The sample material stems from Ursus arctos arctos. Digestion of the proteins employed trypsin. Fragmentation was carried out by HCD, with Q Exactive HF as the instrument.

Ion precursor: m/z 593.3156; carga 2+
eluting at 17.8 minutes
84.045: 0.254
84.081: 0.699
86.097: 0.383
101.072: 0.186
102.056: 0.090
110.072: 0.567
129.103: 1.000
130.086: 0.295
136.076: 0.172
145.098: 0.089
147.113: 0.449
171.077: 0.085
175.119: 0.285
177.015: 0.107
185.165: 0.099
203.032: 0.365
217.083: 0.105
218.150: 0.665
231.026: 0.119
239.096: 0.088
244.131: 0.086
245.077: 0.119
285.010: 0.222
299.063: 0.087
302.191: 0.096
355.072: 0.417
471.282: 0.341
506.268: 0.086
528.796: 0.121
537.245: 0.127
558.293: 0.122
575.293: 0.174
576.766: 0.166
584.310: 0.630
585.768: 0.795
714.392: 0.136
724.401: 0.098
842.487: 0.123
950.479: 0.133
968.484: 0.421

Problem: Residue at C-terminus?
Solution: K, that is, lysine.

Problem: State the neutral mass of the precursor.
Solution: First m/z − 1.00728, then × 2: 1184.617 Da.

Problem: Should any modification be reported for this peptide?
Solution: Nope.

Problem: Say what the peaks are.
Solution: 129.103 is y1-H2O, 84.081 is imm K-NH3, 218.150 is y2, 584.310 is p-H2O 2+, 147.113 is y1, 968.484 is b8, 471.282 is y8 2+, 130.086 is y1-NH3, 84.045 is imm E-H2O, 101.072 is imm Q, 714.392 is y6, 950.479 is b8-H2O, 842.487 is y7, 558.293 is y5, 528.796 is y9 2+, 245.077 is b2, 217.083 is a2, 102.056 is a1

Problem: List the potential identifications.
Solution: EDVKRPQDAK [99%]

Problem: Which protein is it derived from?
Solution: Complement C3 (C3, A0A8M1FPW0, Ursus maritimus), residues 1373 to 1382 (other genes whose proteins hold it: 1).

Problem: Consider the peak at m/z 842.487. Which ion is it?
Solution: m/z 842.487 represents y7, namely the last 7 residues (KRPQDAK), charge 1+.

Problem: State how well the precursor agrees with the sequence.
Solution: theoretical_mz=593.3148; error=+1.4 ppm.

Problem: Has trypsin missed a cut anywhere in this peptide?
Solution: 1 missed, following K4.